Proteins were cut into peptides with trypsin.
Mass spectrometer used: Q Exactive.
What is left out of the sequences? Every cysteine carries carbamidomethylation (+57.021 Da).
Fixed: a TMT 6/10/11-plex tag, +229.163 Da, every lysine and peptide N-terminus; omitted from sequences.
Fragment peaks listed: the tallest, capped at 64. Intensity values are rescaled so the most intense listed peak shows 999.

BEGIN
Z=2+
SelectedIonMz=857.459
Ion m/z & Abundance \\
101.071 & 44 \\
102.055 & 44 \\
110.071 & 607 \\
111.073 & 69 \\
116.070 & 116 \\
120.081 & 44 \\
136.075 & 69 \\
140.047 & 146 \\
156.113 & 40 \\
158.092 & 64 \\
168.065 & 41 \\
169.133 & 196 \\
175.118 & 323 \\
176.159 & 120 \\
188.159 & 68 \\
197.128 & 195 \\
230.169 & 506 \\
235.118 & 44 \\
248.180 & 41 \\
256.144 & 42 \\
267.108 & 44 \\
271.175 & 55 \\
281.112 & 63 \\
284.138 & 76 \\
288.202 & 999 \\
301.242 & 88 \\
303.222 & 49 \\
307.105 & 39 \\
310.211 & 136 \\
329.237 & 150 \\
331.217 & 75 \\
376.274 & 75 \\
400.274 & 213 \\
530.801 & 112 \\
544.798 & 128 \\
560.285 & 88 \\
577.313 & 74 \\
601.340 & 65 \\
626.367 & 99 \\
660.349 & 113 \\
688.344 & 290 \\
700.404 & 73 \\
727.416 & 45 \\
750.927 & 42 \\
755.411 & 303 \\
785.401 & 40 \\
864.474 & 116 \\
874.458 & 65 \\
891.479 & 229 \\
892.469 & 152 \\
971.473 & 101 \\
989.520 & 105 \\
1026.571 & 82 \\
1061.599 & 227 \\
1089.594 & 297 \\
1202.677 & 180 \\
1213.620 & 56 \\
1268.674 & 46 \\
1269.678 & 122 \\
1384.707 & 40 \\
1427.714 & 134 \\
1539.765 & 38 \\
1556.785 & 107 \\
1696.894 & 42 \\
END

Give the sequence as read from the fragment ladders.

Taking the precursor at m/z 857.459 with its charge of 2+, we get a neutral mass of 1712.903 Da.

y fragments, read from the C-terminus, starting with one water and one proton (19.018):
y1 175.118: +156.100 = R
y2 288.202: +113.084 = L/I
y? 1026.571: +738.369 = an unassigned stretch
y? 1268.674: +242.103 = perhaps N + Q (order unknown)
Last y ion to whole peptide (MH+): 445.24 = perhaps D + T, or E + S, after taking off the terminal +229.16 (order unknown)

With a proton (1.007) as the starting point, the b ladder from the N-terminus reads:
b1 331.217: +330.210 = T with the terminal +229.16
b3 560.285: +229.068 = perhaps D + N (order unknown)
b4 688.344: +128.059 = Q
b5 785.401: +97.057 = P
b6 971.473: +186.072 = W

Between the cleavages of b 331.217 and y 1268.674, by the precursor mass: 115.03 = D
Between the cleavages of b 560.285 and y 1268.674, by the precursor mass: 114.04 = N
Between the cleavages of b 971.473 and y 288.202, by the precursor mass: 455.24 = an unassigned stretch

Partial sequence: TDNQPW<gap 455.24>LR. Mass does not tell L from I, so L stands for either.

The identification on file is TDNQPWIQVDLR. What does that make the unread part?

- IQVD: calculated 455.238, observed 455.24
Whole peptide: calculated 1712.905 Da, measured 1712.903.

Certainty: very high, 99%
Fragment annotation: [(101.071, "imm(Q)"), (158.092, "y1-NH3+"), (175.118, "y1+"), (230.169, "tag ion"), (271.175, "y2-NH3+"), (288.202, "y2+"), (303.222, "a1+"), (331.217, "b1+"), (560.285, "b3+"), (660.349, "a4+"), (688.344, "b4+"), (785.401, "b5+"), (971.473, "b6+"), (1026.571, "y8+"), (1268.674, "y10+")]